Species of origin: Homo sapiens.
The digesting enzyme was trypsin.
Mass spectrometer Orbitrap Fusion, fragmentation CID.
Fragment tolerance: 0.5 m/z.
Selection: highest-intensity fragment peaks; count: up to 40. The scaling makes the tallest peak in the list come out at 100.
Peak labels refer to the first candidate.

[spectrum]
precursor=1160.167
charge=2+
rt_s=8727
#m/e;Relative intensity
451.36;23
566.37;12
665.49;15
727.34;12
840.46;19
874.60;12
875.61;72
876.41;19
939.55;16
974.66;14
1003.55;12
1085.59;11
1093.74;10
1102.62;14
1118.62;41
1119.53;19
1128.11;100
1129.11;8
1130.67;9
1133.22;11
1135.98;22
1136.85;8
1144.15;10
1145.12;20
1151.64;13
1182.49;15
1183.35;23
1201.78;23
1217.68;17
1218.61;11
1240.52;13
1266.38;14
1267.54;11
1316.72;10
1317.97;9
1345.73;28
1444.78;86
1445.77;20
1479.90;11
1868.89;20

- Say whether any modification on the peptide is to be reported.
  The answer is yes: a TMTpro tag on the N-terminus and a TMTpro tag on K14.

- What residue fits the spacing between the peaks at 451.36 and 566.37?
  Peak-to-peak difference 115.01; matches aspartate (D), residue mass 115.03.

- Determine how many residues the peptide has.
  14 residues in total.

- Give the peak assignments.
  y1 451.36
y2 566.37
y3 665.49
b3 727.34
b4 840.46
y5 875.61
y5 isotope 876.41
y6 974.66
b5 1003.55
y7-17 1085.59
y7 1102.62
b6 1118.62
b6 isotope 1119.53
y8 1201.78
b7 1217.68
b7 isotope 1218.61
y9 1316.72
b8 1345.73
b9 1444.78
b9 isotope 1445.77
y10 1479.90

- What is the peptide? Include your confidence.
    (+304.21)-FQFLYDVQVPIVDK(+304.21)	0.99

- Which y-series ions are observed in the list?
  y1, y2, y3, y5, y6, y7, y8, y9 and y10.